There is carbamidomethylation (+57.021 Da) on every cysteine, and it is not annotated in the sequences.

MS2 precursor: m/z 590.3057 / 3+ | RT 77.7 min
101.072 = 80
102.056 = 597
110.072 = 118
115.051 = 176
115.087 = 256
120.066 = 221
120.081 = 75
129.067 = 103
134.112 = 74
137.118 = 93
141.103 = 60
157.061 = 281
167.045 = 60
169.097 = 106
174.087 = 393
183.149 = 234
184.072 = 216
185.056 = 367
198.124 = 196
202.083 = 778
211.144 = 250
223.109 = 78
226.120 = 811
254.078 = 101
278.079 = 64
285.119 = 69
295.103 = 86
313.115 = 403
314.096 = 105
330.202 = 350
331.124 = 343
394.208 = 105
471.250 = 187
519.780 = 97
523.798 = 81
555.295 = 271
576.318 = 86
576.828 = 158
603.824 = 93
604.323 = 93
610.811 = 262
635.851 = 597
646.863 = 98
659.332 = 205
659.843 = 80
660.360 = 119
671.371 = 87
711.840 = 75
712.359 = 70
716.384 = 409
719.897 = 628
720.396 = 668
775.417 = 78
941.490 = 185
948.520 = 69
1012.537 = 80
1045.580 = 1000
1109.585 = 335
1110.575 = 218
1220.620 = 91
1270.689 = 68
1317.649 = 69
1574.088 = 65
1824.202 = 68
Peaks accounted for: 101.072: immonium Q; 102.056: y1-H2O; 110.072: immonium H; 120.066: y1; 141.103: internal-PA-CO; 169.097: internal-PA; 174.087: a2; 183.149: internal-PL-CO; 184.072: b2-H2O; 185.056: b2-NH3; 198.124: internal-PQ-CO; 202.083: b2; 211.144: internal-PL; 226.120: internal-PQ; 313.115: b3-H2O; 314.096: b3-NH3; 330.202: y3; 331.124: b3; 394.208: internal-PAPQ; 635.851: y11^2; 671.371: y12^2; 711.840: b13-NH3^2; 716.384: internal-PHRPLD; 719.897: y13^2; 720.396: y13^2 iso1; 775.417: y14-H2O^2; 948.520: y8; 1045.580: y9; 1270.689: y11
Matches:
#1 NSEPAPQPHRPLDPLT | 99%
Formula: C77H121N23O25 | Calculated monoisotopic mass: 1767.8904 Da | Mass error: +2.8 ppm | Protein match: E3 SUMO-protein ligase PIAS4 (PIAS4, Q8N2W9) | Residues: 70-85 | Species: Homo sapiens | Order taken from the database: N1-S2, P6-Q7, H9-D13, P14-L15

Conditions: The biological material was derived from Homo sapiens. The sample: material: cultured cells; method: SILAC triplex (light, medium, heavy), Q Exactive HCD DDA; mixed cell types: embryonic stem cells, embryonic stem cell-derived MSC, bone marrow-derived MSC; extract: nuclear protein fraction; fraction: 4. Fragmentation was done with HCD.